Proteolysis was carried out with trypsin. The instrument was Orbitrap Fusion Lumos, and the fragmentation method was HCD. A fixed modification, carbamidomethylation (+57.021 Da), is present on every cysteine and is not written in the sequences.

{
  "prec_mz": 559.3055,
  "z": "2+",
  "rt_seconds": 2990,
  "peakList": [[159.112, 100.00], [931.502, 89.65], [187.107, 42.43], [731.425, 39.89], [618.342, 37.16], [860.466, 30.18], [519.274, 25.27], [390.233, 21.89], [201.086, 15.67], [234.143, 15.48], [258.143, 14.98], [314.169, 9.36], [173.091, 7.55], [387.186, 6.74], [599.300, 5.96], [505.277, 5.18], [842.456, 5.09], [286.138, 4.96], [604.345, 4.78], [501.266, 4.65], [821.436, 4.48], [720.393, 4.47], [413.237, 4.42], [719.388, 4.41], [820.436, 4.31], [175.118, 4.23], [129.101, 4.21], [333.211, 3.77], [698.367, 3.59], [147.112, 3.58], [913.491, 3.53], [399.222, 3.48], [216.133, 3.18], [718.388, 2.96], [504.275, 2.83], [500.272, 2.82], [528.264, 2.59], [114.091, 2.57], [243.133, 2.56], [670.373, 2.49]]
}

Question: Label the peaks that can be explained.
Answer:
mz,ion
147.112,y1 +K
234.143,y2 +S
333.211,y3 +V
390.233,y4 +G
519.274,y5 +E
618.342,y6 +V
731.425,y7 +L
860.466,y8 +E
931.502,y9 +A
187.107,b2 +SV
258.143,b3 +A
387.186,b4 +E
500.272,b5 +L
129.101,y1-H2O
216.133,y2-H2O
501.266,y5-H2O
842.456,y8-H2O
913.491,y9-H2O
159.112,a2
173.091,internal-AE-CO
201.086,internal-AE
243.133,internal-EL
286.138,internal-VEG
314.169,internal-AEL
399.222,internal-LVEG
413.237,internal-VAEL

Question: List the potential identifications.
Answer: SVAELVEGVSK
Assignment confidence: very strong, 99%

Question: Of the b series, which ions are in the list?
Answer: b2, b3, b4 and b5.